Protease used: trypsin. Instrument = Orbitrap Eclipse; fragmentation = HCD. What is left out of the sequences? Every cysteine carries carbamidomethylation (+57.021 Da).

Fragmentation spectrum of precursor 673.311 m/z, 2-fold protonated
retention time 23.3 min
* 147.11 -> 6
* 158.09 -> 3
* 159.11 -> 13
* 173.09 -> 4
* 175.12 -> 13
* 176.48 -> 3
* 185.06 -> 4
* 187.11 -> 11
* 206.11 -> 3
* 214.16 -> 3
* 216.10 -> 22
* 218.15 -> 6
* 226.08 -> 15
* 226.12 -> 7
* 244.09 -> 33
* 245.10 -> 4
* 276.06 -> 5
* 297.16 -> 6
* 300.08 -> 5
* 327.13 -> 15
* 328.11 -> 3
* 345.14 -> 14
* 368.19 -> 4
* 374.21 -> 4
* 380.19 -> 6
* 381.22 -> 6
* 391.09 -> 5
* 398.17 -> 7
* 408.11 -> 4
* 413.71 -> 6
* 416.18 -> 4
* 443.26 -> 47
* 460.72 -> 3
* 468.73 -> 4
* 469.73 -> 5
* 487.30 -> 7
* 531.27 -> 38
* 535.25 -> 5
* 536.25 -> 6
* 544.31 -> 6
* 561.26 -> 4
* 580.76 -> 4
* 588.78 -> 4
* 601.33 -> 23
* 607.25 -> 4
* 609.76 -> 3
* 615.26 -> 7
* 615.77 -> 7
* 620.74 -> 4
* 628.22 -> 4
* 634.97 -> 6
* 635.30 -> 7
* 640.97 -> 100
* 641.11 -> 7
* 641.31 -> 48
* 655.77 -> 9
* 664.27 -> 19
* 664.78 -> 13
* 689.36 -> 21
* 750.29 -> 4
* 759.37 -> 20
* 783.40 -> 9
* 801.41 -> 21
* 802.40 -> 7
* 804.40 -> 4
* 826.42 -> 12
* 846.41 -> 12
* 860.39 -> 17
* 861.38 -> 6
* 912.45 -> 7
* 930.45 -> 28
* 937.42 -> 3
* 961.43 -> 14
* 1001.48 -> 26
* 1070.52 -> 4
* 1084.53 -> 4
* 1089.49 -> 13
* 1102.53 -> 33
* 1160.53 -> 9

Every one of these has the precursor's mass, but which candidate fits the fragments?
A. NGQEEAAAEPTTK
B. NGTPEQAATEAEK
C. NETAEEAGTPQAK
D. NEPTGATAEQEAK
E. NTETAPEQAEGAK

The answer is NETAEEAGTPQAK, option C. Ion types: b and y; matched: 1 for A, 1 for B, 12 for C, 4 for D and 5 for E.

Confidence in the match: very high
Annotated peaks:
  147.11 y1
  216.10 a2
  218.15 y2
  226.08 b2-H2O
  244.09 b2
  297.16 int(PQA)
  327.13 b3-H2O
  328.11 b3-NH3
  345.14 b3
  398.17 b4-H2O
  416.18 b4
  443.26 y4
  544.31 y5
  601.33 y6
  783.40 y8-H2O
  801.41 y8
  912.45 y9-H2O
  930.45 y9
  1001.48 y10
  1084.53 y11-H2O
  1102.53 y11
Apparently also in the isolation window: SVAGADSPQSSANR (2+, m/z 673.81): y1 175.12, b2 187.11, y7 759.37, y8 846.41, y9 961.43, y11 1089.49, y12 1160.53